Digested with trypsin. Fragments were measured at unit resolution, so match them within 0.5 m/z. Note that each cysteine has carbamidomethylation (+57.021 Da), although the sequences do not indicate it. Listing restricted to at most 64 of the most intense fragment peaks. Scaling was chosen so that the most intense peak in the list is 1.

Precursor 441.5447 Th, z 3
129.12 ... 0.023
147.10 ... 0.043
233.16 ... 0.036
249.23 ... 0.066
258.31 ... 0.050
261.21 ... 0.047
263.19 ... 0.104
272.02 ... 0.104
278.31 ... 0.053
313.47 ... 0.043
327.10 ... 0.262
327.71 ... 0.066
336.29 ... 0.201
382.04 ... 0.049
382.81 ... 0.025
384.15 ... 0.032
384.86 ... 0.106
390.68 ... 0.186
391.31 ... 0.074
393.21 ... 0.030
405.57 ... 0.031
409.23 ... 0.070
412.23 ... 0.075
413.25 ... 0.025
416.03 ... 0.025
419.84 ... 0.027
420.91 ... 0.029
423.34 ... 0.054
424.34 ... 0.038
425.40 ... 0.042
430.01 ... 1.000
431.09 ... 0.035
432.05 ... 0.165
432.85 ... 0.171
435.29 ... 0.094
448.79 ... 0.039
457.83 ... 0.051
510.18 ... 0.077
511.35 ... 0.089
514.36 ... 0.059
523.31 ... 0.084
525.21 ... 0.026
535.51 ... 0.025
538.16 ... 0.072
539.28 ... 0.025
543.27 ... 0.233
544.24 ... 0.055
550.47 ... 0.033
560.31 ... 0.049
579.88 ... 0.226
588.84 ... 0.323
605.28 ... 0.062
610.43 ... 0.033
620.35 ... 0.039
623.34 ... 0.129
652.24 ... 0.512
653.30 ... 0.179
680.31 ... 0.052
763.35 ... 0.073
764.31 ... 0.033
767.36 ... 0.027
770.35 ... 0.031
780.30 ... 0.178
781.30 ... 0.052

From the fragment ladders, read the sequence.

The precursor has m/z 441.5447 and charge 3+, which gives a neutral mass of 1321.612 Da.

y series, C-terminal end first, starting from the mass of water plus a proton (19.018):
y1 147.10: +128.08 = K/Q
y3 409.23: +262.13 = maybe D + F, or D + M(+15.99), or M + M, or V + Y; order not shown
y4 538.16: +128.93 = E
y5 652.24: +114.08 = N
y6 780.30: +128.06 = K/Q
Taking the last y ion from MH+ leaves 542.32 = a gap that this step does not resolve

b series from the N-terminal end, starting value H+ (1.007):
b(n) 430.01: +429.00 = a gap that this step does not resolve
b(n) 543.27: +113.26 = L/I

Partial sequence: (429.00 Da)L(K/Q)NE(262.13 Da)(K/Q). Mass does not tell L from I, so L stands for either.

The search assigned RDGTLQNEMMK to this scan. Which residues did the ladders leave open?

429.00: RDGT, 429.197 by calculation
262.13: MM, 262.081 by calculation
The whole peptide comes to 1321.612 Da, against 1321.612 measured.

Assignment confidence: 99%
Fragment assignments:
ion	m/z
y1	147.10
y3	409.23
y4	538.16
y5	652.24
y6	780.30
y6++	390.68
b4	430.01
b5	543.27
b6++	336.29
b7++	393.21
b8++	457.83
b9++	523.31
b10++	588.84
b5-H2O	525.21
b5-H2O++	263.19
b7-H2O	767.36
b10-H2O++	579.88
b2 or b5++	272.02
y5++ or b6-H2O++	327.10
b4 isotope	431.09
y4 isotope	539.28
b5 isotope	544.24
y6 isotope	781.30